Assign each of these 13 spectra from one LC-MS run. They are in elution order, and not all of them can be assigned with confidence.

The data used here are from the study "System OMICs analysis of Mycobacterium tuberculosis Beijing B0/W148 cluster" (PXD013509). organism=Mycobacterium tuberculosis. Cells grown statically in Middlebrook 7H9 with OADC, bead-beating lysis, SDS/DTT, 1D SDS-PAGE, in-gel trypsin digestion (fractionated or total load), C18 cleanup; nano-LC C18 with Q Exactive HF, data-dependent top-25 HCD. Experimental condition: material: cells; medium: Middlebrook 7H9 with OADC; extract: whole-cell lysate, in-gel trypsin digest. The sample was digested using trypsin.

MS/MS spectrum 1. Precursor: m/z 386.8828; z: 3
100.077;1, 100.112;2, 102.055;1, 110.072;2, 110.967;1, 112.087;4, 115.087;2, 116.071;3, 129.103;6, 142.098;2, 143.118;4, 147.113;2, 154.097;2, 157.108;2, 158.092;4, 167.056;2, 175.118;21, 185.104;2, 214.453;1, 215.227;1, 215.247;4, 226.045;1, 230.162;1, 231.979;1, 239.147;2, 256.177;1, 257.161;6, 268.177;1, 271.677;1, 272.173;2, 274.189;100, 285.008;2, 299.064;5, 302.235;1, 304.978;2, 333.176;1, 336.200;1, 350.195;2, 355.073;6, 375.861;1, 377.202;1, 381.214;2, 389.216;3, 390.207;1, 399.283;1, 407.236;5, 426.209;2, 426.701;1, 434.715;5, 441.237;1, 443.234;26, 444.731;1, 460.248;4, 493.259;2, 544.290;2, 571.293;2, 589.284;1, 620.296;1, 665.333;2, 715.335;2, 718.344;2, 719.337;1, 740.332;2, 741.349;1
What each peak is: none
Sequence: no reliable match

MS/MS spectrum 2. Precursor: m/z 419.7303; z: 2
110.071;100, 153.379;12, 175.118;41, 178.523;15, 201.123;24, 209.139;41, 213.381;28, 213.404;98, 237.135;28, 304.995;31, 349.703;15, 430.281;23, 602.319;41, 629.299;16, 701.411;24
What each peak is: 175.118 is y1, 430.281 is y4, 602.319 is y6, 237.135 is b2, 209.139 is a2, 110.071 is Imm-H
Sequence: HVGDAIAR (confidence 0.60); or none of these (confidence 0.40)

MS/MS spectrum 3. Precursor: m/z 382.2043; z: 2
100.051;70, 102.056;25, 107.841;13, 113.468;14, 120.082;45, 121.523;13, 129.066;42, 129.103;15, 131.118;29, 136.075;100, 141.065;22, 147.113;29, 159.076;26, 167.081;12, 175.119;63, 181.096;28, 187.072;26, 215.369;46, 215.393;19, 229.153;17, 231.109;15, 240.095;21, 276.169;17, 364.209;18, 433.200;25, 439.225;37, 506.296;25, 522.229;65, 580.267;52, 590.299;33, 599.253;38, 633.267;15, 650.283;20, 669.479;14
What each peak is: none
Sequence: no reliable match

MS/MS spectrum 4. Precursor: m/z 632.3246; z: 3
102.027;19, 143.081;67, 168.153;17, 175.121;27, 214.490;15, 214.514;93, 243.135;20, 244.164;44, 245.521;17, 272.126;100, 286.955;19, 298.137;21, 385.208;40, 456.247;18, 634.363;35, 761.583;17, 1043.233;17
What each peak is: none
Sequence: no reliable match

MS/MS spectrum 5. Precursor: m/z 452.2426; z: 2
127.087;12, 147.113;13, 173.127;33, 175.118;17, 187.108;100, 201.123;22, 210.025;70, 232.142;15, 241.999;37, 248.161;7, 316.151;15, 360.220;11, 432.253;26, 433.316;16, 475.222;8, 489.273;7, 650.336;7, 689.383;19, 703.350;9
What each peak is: none
Sequence: unidentified

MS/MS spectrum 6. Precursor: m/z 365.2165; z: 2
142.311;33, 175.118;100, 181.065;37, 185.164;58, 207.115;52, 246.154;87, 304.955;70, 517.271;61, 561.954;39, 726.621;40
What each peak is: 175.118 is y1, 246.154 is y2, 517.271 is y5, 185.164 is a2
Sequence: LVGDVAR (confidence 0.75); or none of these (confidence 0.25)

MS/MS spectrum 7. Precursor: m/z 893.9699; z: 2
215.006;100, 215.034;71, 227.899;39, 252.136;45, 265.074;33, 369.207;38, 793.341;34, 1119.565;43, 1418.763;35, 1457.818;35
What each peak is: 1457.818 is y14
Sequence: GGQSVHPLPAETPVADVI (confidence 0.25); or none of these (confidence 0.75)

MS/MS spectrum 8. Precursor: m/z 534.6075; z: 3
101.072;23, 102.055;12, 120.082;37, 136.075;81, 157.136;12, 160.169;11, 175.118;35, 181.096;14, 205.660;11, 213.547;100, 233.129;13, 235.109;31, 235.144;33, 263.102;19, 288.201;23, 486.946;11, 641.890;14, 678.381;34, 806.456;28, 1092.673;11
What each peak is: none
Sequence: none found

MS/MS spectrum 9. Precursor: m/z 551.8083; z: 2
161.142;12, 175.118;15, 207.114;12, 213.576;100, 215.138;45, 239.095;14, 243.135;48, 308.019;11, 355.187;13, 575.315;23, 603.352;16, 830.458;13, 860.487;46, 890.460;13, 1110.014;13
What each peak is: 175.118 is y1, 575.315 is y5, 860.487 is y8, 243.135 is b2, 215.138 is a2
Sequence: IEATLSALER (confidence 0.75); or none of these (confidence 0.25)

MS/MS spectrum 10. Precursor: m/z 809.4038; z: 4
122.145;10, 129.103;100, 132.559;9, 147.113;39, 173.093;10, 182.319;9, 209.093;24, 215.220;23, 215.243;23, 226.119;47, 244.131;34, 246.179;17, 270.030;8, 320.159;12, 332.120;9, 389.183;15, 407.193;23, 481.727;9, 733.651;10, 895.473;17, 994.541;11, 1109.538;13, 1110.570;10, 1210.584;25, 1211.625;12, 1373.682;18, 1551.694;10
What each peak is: none
Sequence: none found

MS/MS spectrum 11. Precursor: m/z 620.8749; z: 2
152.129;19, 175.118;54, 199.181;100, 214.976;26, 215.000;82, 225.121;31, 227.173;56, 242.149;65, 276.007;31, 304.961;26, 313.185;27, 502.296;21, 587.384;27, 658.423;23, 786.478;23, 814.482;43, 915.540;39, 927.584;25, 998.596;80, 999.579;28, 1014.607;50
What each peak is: none
Sequence: not identified

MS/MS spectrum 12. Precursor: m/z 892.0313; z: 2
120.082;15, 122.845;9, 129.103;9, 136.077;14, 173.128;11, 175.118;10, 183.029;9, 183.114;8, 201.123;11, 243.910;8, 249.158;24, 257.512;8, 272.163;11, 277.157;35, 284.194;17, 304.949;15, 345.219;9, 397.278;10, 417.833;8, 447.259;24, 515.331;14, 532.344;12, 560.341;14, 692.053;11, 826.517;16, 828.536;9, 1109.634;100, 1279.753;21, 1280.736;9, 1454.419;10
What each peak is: 175.118 is y1, 345.219 is y3, 515.331 is y5, 826.517 is y8, 1109.634 is y11, 1279.753 is y13, 277.157 is b2, 560.341 is b5, 249.158 is a2, 447.259 is YLIG internal, 136.077 is Imm-Y
Sequence: LYLIGIPGEPTIVAGLR isolated at M+1 (confidence 0.90)
PTMs: none

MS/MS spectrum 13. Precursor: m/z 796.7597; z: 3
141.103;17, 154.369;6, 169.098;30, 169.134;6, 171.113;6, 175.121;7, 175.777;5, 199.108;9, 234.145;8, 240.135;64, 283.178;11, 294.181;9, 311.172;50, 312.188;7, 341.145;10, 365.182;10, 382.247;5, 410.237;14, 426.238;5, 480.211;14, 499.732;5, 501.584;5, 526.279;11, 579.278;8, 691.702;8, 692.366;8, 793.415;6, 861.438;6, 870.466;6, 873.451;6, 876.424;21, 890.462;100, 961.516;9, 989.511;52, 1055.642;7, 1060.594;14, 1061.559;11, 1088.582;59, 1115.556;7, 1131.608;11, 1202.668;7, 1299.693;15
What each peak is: none
Sequence: unknown
Several fragments fit a peptide of similar m/z: AGPPTVHSEIVPAAAVPTLVDMSK/3 at m/z 796.43, with 234.145 is y2, 480.211 is y4, 579.278 is y5, 692.366 is y6, 793.415 is y7, 876.424 is b9, 890.462 is y8, 989.511 is b10, 1131.608 is y11, 1299.693 is y13